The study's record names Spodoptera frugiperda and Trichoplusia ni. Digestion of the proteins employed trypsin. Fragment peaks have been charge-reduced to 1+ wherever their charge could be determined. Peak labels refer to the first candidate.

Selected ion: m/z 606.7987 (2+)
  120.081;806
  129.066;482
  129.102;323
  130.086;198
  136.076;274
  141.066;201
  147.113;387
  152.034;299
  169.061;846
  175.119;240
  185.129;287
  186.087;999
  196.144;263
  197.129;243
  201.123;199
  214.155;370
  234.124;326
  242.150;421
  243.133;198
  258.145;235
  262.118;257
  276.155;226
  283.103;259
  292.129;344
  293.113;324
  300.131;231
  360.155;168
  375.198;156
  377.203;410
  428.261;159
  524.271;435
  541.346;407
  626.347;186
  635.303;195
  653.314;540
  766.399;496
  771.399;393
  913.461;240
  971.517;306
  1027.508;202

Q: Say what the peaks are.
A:
* 120.08 = immonium F
* 129.10 = y1-18
* 130.09 = y1-17
* 147.11 = y1
* 169.06 = b2-17
* 186.09 = b2
* 234.12 = internal-NF-28
* 243.13 = internal-IE
* 258.15 = y2-18
* 262.12 = internal-NF
* 276.16 = y2
* 283.10 = b3-17
* 300.13 = b3
* 377.20 = y3
* 524.27 = y4
* 635.30 = y5-18
* 653.31 = y5
* 766.40 = y6
* 913.46 = y7
* 1027.51 = y8

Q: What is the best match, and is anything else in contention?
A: GQNFIEFTEK, firm

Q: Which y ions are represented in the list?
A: y1, y2, y3, y4, y5, y6, y7 and y8.

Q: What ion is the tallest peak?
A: The peak at m/z 186.087 is b2: the first 2 residues (GQ), charge 1+.